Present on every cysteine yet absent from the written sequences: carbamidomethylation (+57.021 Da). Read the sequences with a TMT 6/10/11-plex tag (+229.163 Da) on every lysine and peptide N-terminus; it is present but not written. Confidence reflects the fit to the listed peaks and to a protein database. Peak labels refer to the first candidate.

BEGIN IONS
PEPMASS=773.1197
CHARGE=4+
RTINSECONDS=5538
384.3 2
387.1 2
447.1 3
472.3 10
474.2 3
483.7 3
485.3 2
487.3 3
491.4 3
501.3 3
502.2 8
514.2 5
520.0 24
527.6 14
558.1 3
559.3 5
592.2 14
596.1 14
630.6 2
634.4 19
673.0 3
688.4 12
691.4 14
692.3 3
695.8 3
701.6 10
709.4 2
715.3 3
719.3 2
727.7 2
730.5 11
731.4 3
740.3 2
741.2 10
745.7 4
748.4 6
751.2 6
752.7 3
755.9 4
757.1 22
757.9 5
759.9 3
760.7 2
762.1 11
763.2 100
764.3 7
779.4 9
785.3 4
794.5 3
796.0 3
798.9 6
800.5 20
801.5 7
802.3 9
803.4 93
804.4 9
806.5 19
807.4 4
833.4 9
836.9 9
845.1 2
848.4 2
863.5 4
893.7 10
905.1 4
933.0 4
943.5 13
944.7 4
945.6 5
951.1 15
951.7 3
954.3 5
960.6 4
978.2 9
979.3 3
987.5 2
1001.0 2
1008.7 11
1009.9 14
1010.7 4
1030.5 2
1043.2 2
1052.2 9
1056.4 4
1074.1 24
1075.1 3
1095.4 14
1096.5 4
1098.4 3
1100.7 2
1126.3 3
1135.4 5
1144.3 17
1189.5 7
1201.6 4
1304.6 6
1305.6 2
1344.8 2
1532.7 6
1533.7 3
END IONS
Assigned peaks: 491.4 y4; 592.2 y5 +T; 691.4 y6 +V; 806.5 y7 +D; 943.5 y8 +H; 472.3 y8(2+); 779.4 y11(2+) +KEQ; 836.9 y12(2+) +D; 893.7 y13(2+) +L; 596.1 y13(3+); 951.1 y14(2+) +D; 634.4 y14(3+); 1008.7 y15(2+) +D; 1052.2 y16(2+) +S; 701.6 y16(3+); 1095.4 y17(2+) +S; 1144.3 y18(2+) +P; 763.2 y18(3+); 1201.6 y19(2+) +D; 502.2 b3 +SGQ; 559.3 b4 +G; 688.4 b5 +E; 803.4 b6 +D; 987.5 b8 +PS; 1189.5 b10 +SD; 1304.6 b11 +D; 709.4 b12(2+) +L; 1532.7 b13 +D; 945.6 b14(2+) +K; 1009.9 b15(2+) +E; 1074.1 b16(2+) +Q; 762.1 b17(3+) +H; 800.5 b18(3+) +D; 833.4 b19(3+) +V; 485.3 b3-NH3; 785.3 b6-H2O; 692.3 y6 13C; 804.4 b6 13C; 807.4 y7 13C; 1305.6 b11 13C; 1533.7 b13 13C
Assignment: SGQGEDPSSDDLDKEQHDVTNTTR
Certainty: 99%
Modified residues: only the fixed ones; Elemental formula: C119[13C]8H203N35[15N]2O52; Precursor error: -2.9 ppm; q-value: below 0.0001; Precursor neutral mass: 3088.450 Da; Order not fixed by the main ion series: S1-Q3, N21-R24

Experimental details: The sample was taken from Rattus norvegicus. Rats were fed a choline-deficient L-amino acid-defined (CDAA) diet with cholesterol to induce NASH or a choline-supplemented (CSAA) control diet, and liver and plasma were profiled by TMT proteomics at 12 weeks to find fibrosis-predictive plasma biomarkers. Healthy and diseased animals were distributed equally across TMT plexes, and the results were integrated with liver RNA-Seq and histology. Sample conditions: strain: Han Wistar (RjHan:WI); time: 12 weeks on diet; diet: CDAA and CSAA animals mixed in one TMT plex. Digestion was done with trypsin. How were the spectra acquired? On Orbitrap Fusion Lumos, using CID. Fragment tolerance: 0.5 m/z.